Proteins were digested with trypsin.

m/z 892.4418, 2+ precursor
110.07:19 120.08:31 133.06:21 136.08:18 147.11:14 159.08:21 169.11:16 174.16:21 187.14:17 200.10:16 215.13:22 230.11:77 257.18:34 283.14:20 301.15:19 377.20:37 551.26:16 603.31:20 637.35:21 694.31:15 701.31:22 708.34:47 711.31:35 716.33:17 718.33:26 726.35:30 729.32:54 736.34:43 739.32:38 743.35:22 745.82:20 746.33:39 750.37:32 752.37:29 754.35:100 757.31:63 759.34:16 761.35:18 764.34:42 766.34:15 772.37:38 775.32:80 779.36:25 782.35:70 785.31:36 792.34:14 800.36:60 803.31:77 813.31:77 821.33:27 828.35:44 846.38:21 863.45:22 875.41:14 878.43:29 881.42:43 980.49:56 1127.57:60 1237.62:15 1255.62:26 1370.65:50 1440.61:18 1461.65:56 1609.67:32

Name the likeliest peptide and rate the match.
AAGTLDQFVEDFITEK
Confidence: confident, 99%

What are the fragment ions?
147.11 y(1); 377.20 y(3); 637.35 y(5); 881.42 y(7); 980.49 y(8); 1127.57 y(9); 1255.62 y(10); 1370.65 y(11); 200.10 b(3); 301.15 b(4); 1237.62 y(10)-18; 283.14 b(4)-18; 230.11 AGT internal; 120.08 imm F